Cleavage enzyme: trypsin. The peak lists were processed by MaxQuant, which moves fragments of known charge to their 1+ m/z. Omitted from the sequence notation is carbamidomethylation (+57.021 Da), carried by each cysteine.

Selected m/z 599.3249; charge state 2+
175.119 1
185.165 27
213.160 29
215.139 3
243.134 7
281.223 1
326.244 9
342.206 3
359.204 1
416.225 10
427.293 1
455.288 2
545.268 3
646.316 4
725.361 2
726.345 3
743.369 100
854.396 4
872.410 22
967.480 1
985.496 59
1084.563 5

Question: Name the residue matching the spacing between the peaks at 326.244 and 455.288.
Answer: The residue matching the gap of 129.044 is glutamate (E), residue mass 129.043.

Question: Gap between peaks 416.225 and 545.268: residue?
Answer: The observed gap, 129.043, agrees with the residue mass of glutamate (E), 129.043.

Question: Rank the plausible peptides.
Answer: IVLEPTEGPSR (0.99)

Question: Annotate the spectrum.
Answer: y7+ at 743.369, y9+ at 985.496, b2+ at 213.160, a2+ at 185.165, y8+ at 872.410, y4+ at 416.225, b3+ at 326.244, int. LE at 243.134, y10+ at 1084.563, y6+ at 646.316, y8-H2O+ at 854.396, int. LE-CO at 215.139, y5+ at 545.268, y7-NH3+ at 726.345, b4+ at 455.288, y7-H2O+ at 725.361, y9-H2O+ at 967.480, a4+ at 427.293, y1+ at 175.119, y3+ at 359.204